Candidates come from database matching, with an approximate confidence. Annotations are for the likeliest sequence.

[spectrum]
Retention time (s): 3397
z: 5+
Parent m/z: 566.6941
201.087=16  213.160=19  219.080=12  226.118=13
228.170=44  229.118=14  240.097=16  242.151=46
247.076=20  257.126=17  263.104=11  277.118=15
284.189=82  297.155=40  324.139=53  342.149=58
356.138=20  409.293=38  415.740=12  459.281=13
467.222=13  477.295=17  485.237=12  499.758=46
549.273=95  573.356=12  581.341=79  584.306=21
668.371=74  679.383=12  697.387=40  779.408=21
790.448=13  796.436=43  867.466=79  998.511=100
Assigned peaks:
y5	581.341
y6 +S	668.371
y7 +Q	796.436
y8 +A	867.466
y9 +M	998.511
y9(2+)	499.758
y7-NH3	779.408
b3-H2O	226.118
b4-H2O	297.155
b6-H2O	485.237
b7-H2O	584.306
b8-H2O	697.387
int(EA)	201.087
int(VL)	213.160
int(LQ)	242.151
int(QQ)	257.126
int(DF)	263.104
int(FE)	277.118
Best candidate: AATASTVLVLQQSDFEAVMAQSPSLHK (low, 60%)
Measured neutral mass: 2828.434 Da

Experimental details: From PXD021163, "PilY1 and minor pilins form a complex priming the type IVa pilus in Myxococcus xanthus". Organism of origin: Myxococcus xanthus DK 1622. The sample: strain: DK1622 derivative. Enzyme used for proteolysis: trypsin. The spectra were recorded on Q Exactive.